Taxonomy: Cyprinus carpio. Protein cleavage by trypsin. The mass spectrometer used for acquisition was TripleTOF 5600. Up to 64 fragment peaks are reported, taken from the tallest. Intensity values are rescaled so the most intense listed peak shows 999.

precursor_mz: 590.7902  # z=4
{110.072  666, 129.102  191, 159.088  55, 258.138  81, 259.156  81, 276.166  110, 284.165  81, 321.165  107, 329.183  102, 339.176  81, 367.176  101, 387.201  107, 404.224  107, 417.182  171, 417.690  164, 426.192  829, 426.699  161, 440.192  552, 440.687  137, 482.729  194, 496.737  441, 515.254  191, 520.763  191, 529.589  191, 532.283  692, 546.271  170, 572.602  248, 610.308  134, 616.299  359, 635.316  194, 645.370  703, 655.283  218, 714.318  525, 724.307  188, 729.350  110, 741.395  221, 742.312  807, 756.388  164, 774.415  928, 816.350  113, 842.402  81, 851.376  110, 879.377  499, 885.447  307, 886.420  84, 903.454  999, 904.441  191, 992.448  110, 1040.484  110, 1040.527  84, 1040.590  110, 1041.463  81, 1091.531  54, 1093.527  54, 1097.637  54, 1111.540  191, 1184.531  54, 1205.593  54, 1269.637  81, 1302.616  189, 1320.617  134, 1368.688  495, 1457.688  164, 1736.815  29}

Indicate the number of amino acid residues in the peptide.
It has 21 residues.

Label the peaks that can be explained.
276.166  y2 +TR
404.224  y3 +Q
532.283  y4 +Q
645.370  y5 +L
774.415  y6 +E
903.454  y7 +E
1040.527  y8 +H
520.763  y8++
1111.540  y9 +A
1269.637  y11 +GT
635.316  y11++
1368.688  y12 +V
741.395  y13++ +L
655.283  b6
742.312  b7 +S
879.377  b8 +H
440.192  b8++
992.448  b9 +L
496.737  b9++
1091.531  b10 +V
546.271  b10++
1320.617  b13 +GTA
1457.688  b14 +H
729.350  b14++
529.589  b15+++ +E
572.602  b16+++ +E
1093.527  b20++
387.201  y3-NH3
515.254  y4-NH3
258.138  y4-NH3++
756.388  y6-H2O
885.447  y7-H2O
886.420  y7-NH3
724.307  b7-H2O
616.299  b12-H2O++
1302.616  b13-H2O
714.318  a7
851.376  a8
329.183  VGTA internal
367.176  GTAH internal
110.072  Imm-H

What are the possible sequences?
{"(-17.03)-QSADRNSHLVGTAHEELQQTR": "99%"}

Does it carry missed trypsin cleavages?
1, on the C-terminal side of R5.

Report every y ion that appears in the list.
y2, y3, y4, y5, y6, y7, y8, y9, y11, y12 and y13.

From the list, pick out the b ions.
b6, b7, b8, b9, b10, b13, b14, b15, b16 and b20.

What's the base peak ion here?
The ion y7 gives the peak at m/z 903.454; it corresponds to the last 7 residues (EELQQTR), charge 1+.